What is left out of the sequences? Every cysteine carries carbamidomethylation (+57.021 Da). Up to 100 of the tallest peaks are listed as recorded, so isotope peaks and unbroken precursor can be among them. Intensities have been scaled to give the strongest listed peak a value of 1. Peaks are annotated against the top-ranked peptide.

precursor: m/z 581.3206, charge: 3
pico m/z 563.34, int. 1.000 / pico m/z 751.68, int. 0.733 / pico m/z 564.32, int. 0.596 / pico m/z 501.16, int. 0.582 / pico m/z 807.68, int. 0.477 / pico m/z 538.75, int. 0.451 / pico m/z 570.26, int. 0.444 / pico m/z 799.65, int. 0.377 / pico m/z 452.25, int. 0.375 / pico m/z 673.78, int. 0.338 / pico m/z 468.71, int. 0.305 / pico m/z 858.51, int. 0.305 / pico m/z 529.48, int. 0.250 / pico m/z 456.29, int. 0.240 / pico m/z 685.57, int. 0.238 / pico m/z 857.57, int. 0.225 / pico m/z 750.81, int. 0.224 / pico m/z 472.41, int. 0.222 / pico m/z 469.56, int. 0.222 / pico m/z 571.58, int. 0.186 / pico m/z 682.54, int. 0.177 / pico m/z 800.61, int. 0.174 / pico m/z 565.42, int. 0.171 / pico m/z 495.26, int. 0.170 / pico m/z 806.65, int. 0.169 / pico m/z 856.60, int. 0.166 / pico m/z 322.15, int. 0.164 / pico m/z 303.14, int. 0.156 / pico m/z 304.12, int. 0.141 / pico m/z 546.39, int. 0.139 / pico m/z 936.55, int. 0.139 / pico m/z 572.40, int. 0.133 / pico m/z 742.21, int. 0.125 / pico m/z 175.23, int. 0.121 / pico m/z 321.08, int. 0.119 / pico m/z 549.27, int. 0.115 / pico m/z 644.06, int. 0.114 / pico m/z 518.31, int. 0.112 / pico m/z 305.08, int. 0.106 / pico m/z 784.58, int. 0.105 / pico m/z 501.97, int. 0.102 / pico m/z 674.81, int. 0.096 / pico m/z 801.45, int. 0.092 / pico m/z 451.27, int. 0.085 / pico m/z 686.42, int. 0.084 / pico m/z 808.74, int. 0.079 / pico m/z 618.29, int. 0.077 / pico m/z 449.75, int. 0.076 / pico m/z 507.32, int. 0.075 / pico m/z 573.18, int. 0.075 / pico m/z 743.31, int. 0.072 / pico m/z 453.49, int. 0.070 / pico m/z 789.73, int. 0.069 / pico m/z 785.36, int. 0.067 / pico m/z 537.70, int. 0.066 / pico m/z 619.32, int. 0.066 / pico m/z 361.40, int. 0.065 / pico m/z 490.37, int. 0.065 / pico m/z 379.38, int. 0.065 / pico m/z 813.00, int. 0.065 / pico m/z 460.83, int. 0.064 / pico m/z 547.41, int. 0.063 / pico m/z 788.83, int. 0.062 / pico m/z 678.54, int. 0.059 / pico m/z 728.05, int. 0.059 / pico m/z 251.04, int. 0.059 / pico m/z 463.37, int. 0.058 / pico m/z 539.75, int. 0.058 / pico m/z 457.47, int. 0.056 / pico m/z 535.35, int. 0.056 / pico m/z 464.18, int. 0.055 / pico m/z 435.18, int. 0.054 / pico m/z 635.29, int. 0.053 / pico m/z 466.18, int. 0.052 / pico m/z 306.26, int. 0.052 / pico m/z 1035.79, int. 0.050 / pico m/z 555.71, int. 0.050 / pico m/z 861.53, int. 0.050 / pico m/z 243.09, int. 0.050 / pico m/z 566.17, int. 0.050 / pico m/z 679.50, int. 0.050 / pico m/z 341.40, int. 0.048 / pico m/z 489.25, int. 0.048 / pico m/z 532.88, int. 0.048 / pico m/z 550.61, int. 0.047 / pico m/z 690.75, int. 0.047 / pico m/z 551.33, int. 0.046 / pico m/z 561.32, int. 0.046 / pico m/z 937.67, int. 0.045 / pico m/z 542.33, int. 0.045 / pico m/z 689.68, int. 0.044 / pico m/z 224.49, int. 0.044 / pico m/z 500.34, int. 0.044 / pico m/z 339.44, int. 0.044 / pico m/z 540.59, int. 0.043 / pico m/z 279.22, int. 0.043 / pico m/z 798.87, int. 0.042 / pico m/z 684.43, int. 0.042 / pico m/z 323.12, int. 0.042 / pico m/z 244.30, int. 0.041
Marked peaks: 175.23: y(1) | 361.40: b(3)-H2O | 379.38: b(3) | 456.29: y(4) | 457.47: y(4) iso1 | 468.71: y(8)++ | 472.41: b(8)++ | 501.16: y(13)+++ | 507.32: b(4) | 518.31: y(9)++ | 529.48: b(9)++ | 538.75: y(14)+++ | 570.26: y(5) | 644.06: b(11)++ | 682.54: y(12)++ | 685.57: y(6) | 686.42: y(6) iso1 | 728.05: b(13)++ | 742.21: y(13)-H2O++ | 784.58: b(14)++ | 799.65: y(7) | 800.61: y(7) iso1 | 806.65: b(7) | 807.68: y(14)++ | 936.55: y(8) | 937.67: y(8) iso1 | 1035.79: y(9)
First choice: KLHQTVVHNDNPAIR [0.99]
Mods: none | Chemical formula: C75H124N26O22 | Precursor mass error: +0.9 ppm | Matched intensity: 38% | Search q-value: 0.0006 | From protein: Large ribosomal subunit protein uL30 (rpmD, A0A7W0C0G1) | Position in protein: 31-45 | Protein's organism: Thermaerobacillus caldiproteolyticus | Measured neutral mass: 1740.940 Da | Stretches of unproven order: T5-V6, P12-A13

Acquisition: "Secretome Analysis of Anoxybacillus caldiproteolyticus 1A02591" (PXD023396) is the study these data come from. The analysed material came from Thermaerobacillus caldiproteolyticus. Sample conditions: strain: 1A02591; material: culture supernatant (secretome); medium: casein medium (0.3% casein, 0.2% yeast extract, artificial seawater, pH 7.5); time: 12 h growth at 55°C; extract: TCA/acetone precipitated proteins, trypsin digest; genome: JAEILW000000000. For digestion, trypsin was used. Precursors were fragmented using CID; instrument: LTQ Orbitrap Elite. Fragments were measured at unit resolution, so match them within 0.5 m/z.